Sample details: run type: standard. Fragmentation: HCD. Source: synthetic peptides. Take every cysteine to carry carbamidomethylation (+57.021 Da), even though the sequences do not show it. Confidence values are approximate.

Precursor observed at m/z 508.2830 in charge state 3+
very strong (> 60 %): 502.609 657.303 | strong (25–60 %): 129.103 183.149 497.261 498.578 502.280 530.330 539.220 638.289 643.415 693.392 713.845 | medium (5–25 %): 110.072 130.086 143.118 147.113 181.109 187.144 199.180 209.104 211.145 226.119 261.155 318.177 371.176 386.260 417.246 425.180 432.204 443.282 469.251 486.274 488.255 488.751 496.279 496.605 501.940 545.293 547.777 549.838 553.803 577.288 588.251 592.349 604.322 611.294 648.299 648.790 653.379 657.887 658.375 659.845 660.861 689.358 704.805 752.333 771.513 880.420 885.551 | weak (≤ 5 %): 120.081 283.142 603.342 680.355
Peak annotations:
147.11 → y1
261.16 → y2
318.18 → y3
417.25 → y4
530.33 → y5
643.42 → y6
771.51 → y7
386.26 → y7++
885.55 → y8
443.28 → y8++
549.84 → y10++
693.39 → y13++
209.10 → b2
425.18 → b4
539.22 → b5
638.29 → b6
752.33 → b7
880.42 → b8
497.26 → b9++
553.80 → b10++
603.34 → b11++
129.10 → y1-H2O
130.09 → y1-NH3
432.20 → b8-NH3++
488.26 → b9-H2O++
488.75 → b9-NH3++
545.29 → b10-NH3++
680.36 → b13-NH3++
181.11 → a2
502.28 → p-H2O+++
502.61 → p-NH3+++
110.07 → H immonium
Rank 1: HASENVNKLLVGNK [0.99]
Monoisotopic mass: 1521.8263 Da | Backbone bonds with an ion: 12 of 13 | Order not fixed by the main ion series: S3-E4